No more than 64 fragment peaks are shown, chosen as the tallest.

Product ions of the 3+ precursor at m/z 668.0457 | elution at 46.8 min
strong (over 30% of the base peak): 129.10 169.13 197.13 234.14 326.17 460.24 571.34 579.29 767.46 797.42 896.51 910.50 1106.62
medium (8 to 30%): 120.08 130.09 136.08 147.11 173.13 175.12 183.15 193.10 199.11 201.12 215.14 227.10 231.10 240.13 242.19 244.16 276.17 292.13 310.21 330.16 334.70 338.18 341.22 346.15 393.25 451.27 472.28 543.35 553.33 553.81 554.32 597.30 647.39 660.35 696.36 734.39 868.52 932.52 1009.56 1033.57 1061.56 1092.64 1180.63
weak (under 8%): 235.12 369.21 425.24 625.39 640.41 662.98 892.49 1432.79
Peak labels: y1-H2O 129.10, y1-NH3 130.09, y1 147.11, int. VP-CO 169.13, int. TV-CO 173.13, int. VP 197.13, int. EP-CO 199.11, int. TV 201.12, int. LT 215.14, int. EP 227.10, int. TE 231.10, y2 234.14, int. HP 235.12, b2 242.19, int. PVL 310.21, int. EVP 326.17, int. TEV 330.16, b6^2 334.70, int. TVH 338.18, int. EVPV 425.24, int. LTVH 451.27, y4 460.24, b4 472.28, a5 543.35, b5-H2O 553.33, y10^2 553.81, b5-NH3 554.32, b5 571.34, y5-H2O 579.29, y5 597.30, int. PVLTVH 647.39, y6 696.36, b7 767.46, y7 797.42, a8 868.52, y8-H2O 892.49, b8 896.51, y8 910.50, y9 1009.56, b10 1092.64, y10 1106.62
Rank 1: KLTEVPVEPVLTVHPESK
ID confidence: very strong
PTMs: none
Elemental formula: C91H152N22O28
Theoretical neutral mass: 2001.1146 Da
Error: +0.3 ppm
From protein: Pinin (PNN, Q9H307)
Residues: 536-553
Protein's organism: Homo sapiens
Precursor neutral mass: 2001.115 Da
Order taken from the database: K1-L2, T3-E4, P15-E16

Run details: The analysed material came from Homo sapiens. Recorded for this sample: clinical group: histologically normal; time: fetal; material: ovary; extract: basic reversed-phase peptide fractionation; method: basic reversed-phase fractionation, LTQ Orbitrap Elite; fraction: 08. Precursors were fragmented using HCD.